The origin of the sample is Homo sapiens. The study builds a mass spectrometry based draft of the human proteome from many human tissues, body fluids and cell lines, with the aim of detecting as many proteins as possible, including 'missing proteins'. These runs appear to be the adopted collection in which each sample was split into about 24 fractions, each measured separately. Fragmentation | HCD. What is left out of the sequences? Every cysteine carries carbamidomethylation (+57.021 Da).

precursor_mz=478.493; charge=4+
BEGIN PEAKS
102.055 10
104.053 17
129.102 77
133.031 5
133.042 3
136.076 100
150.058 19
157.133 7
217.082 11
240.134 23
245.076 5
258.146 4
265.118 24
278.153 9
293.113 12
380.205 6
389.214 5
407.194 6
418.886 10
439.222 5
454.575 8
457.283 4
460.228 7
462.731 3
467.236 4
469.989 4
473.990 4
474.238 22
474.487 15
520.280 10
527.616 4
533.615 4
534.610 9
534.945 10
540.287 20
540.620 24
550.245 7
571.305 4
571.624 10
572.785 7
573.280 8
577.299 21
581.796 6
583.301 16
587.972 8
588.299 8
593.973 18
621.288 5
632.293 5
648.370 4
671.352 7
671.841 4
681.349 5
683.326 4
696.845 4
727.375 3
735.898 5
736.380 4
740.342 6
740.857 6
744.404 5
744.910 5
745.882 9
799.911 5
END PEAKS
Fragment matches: 150.058 (y1), 278.153 (y2), 407.194 (y3), 520.280 (y4), 648.370 (y5), 389.214 (y6^2+), 581.796 (y9^2+), 681.349 (y11^2+), 454.575 (y11^3+), 745.882 (y12^2+), 540.287 (y13^3+), 583.301 (y14^3+), 293.113 (b2), 550.245 (b4), 621.288 (b5), 439.222 (b7^2+), 632.293 (b10^2+), 587.972 (b14^3+), 380.205 (y6-H2O^2+), 572.785 (y9-H2O^2+), 573.280 (y9-NH3^2+), 265.118 (a2), 473.990 (precursor-H2O^4+), 474.238 (precursor-NH3^4+), 240.134 (int. EK-H2O), 258.146 (int. EK), 102.055 (E immonium), 104.053 (M immonium), 136.076 (Y immonium), 474.487 (precursor-NH3^4+ isotope), 540.620 (y13^3+ isotope)
First choice: YEKEAKQQEEKIEKM
How sure: 0.99
Competing matches: -
Formula: C82H135N21O29S; Share of listed intensity explained: 60%; Cleavages seen: 13 of 14; Species: Homo sapiens; Measured neutral mass: 1909.943 Da; Order not fixed by the main ion series: Q8-E9